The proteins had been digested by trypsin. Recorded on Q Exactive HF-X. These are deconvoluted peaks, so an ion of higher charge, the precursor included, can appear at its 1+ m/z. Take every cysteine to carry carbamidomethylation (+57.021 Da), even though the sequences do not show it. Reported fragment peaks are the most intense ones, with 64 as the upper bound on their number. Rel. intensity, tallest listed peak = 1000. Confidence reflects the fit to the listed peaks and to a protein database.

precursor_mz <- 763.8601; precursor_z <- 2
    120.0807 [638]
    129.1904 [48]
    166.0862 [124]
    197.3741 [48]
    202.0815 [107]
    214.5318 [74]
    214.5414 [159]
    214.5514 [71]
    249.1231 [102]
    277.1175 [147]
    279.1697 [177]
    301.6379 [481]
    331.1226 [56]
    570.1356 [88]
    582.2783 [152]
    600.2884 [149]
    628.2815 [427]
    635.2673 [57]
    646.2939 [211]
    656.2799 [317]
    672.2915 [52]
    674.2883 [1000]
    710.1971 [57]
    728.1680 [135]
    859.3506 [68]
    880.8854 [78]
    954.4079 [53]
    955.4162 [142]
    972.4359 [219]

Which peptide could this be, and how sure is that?
NSETQQGNIFELF
Match probability: 0.99

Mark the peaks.
imm. F = 120.0807 | y1 = 166.0862 | b2 = 202.0815 | y2 = 279.1697 | b3 = 331.1226 | b8 = 859.3506 | b9-NH3 = 955.4162 | b9 = 972.4359

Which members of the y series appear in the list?
y1 and y2.

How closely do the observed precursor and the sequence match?
The calculated m/z equals 763.8597; accordingly, the error equals +0.5 ppm.

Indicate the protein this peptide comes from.
Heparin cofactor II (serpind1.L, O73839), residues 91 to 103 (other genes whose proteins hold it: 1).